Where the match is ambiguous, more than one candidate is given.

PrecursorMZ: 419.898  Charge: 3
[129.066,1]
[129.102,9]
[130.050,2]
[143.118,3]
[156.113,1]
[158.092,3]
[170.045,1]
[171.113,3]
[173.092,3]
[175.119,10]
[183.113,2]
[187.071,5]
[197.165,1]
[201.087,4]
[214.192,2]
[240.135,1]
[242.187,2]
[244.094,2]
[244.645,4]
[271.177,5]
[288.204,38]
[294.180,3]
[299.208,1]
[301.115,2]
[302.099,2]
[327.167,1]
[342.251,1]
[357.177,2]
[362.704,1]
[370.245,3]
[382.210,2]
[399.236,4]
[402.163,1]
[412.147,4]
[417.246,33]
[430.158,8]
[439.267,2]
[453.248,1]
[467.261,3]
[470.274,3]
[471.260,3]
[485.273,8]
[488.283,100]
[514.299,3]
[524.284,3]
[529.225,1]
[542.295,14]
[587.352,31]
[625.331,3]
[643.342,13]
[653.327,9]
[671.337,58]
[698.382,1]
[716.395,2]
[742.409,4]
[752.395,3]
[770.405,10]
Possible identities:
* KIGADGEVAELR, probability 0.99
Formula: C53H92N16O19; Calculated mass: 1256.6725 Da; Intensity explained: 91%; Source protein: DNA-directed RNA polymerase subunit beta' (rpoC, A0A0D8FX28); Precursor neutral mass: 1256.672 Da
Matched peaks: 129.066 (int(GA)), 143.118 (int(IG-CO)), 158.092 (y1-NH3+), 171.113 (int(IG)), 173.092 (int(AE-CO)), 175.119 (y1+), 187.071 (int(AD)), 201.087 (int(AE)), 214.192 (a2+), 242.187 (b2+), 244.094 (int(GAD)), 244.645 (y4++), 271.177 (y2-NH3+), 288.204 (y2+), 294.180 (y5++), 299.208 (b3+), 301.115 (int(GADG)), 302.099 (int(DGE)), 327.167 (b7-H2O++), 342.251 (a4+), 357.177 (int(IGAD)), 370.245 (b4+), 399.236 (y3-H2O+), 417.246 (y3+), 467.261 (b5-H2O+), 470.274 (y4-H2O+), 471.260 (y4-NH3+), 485.273 (b5+), 488.283 (y4+), 514.299 (a6+), 524.284 (b6-H2O+), 542.295 (b6+), 587.352 (y5+), 643.342 (a7+), 653.327 (b7-H2O+), 671.337 (b7+), 698.382 (y6-H2O+), 716.395 (y6+), 742.409 (a8+), 752.395 (b8-H2O+), 770.405 (b8+)

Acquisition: The sample originates from Ferrimicrobium acidiphilum DSM 19497. Conditions of this sample: strain: DSM 19497; material: cells. Digestion protease: trypsin. Spectra were recorded on Orbitrap Fusion using HCD fragmentation.